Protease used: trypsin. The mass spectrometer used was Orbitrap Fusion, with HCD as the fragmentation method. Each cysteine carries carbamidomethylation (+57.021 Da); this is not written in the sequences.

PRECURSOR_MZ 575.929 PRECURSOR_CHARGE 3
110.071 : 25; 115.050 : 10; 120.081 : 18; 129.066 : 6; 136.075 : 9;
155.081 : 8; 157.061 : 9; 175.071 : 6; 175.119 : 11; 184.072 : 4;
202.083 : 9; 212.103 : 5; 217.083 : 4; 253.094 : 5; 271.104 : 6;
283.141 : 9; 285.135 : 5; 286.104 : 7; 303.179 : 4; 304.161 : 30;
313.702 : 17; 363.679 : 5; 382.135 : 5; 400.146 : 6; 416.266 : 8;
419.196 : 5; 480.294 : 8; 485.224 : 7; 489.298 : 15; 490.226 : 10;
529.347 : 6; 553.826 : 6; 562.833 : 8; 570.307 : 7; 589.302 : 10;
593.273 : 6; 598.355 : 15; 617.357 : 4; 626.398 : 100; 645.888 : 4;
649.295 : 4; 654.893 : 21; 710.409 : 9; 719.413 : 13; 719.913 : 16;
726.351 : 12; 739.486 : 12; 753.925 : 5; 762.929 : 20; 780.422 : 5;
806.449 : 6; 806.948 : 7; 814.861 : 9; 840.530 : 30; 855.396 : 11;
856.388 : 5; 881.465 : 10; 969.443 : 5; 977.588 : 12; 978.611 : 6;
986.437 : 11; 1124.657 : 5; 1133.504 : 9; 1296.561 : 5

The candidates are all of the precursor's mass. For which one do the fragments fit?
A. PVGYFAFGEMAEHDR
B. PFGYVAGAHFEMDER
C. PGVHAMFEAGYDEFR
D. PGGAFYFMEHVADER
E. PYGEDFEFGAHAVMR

D; PGGAFYFMEHVADER. The b and y ion matches total 2 for A, 4 for B, 5 for C, 14 for D and 2 for E.

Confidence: confident, 99%
Identified fragments:
175.119 → y1
304.161 → y2
490.226 → y4
726.351 → y6
363.679 → y6(2+)
855.396 → y7
986.437 → y8
1133.504 → y9
1296.561 → y10
814.861 → y14(2+)
155.081 → b2
212.103 → b3
283.141 → b4
593.273 → b6
110.071 → immonium H
120.081 → immonium F
136.075 → immonium Y